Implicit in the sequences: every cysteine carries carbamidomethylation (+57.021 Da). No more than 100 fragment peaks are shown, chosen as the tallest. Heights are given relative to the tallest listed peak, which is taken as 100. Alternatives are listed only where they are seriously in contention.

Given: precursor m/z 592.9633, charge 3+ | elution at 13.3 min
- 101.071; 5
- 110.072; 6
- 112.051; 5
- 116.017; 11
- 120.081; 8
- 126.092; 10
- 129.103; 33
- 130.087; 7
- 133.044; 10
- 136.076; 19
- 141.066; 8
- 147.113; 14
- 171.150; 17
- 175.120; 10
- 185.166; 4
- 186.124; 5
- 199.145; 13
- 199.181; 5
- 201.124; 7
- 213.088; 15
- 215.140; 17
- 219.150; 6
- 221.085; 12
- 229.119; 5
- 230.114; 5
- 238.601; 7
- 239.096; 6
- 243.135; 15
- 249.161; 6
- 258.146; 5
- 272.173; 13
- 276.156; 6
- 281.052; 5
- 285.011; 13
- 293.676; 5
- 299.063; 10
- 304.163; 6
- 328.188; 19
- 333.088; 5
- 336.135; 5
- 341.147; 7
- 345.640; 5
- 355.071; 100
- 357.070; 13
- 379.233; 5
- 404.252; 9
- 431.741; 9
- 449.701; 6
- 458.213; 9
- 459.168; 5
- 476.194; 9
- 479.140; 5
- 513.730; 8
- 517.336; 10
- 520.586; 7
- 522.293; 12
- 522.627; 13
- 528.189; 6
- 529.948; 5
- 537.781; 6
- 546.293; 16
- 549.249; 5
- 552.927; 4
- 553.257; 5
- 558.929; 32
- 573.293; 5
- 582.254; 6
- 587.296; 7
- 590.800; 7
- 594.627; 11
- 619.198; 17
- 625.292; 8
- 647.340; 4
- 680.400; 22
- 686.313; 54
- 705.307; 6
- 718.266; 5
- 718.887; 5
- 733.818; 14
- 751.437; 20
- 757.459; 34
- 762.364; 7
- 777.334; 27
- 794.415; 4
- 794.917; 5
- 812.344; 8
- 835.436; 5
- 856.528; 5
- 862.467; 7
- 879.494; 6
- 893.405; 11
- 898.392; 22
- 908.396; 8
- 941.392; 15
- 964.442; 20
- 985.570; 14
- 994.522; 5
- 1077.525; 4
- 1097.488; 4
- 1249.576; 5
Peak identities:
147.113 y1 +K
276.156 y2 +E
404.252 y3 +K
517.336 y4 +I
680.400 y5 +Y
751.437 y6 +A
879.494 y7 +Q
994.522 y8 +D
546.293 y9^2 +P
229.119 b2 +ID
686.313 b6
898.392 b8 +PD
449.701 b8^2
513.730 b9^2 +Q
1097.488 b10 +A
549.249 b10^2
129.103 y1-18
130.087 y1-17
258.146 y2-18
862.467 y7-17
431.741 y7-17^2
537.781 y9-17^2
201.124 a2
587.296 precursor-17^3
341.147 PDQ internal
101.071 imm(Q)
136.076 imm(Y)
Sequences that fit:
* IDRDGEPDQAYIKEK: secure, 99%
Mods: none
Calculated monoisotopic mass: 1775.8690 Da
Backbone bonds with an ion: 10 of 14
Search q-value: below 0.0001
Order not shown by the fragments: I1-D2, R3-E6

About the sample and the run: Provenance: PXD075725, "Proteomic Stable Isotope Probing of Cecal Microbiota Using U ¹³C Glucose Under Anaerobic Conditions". Recorded for this sample: organism: mouse cecal microbiota; treatment: 100% U-13C glucose labelling; medium: deoxygenated M9 medium with 0.3 g/L sodium thioglycolate; setting: anaerobic incubation. The protein sample was treated with trypsin for digestion. Data were collected with HCD fragmentation on Orbitrap Fusion Lumos.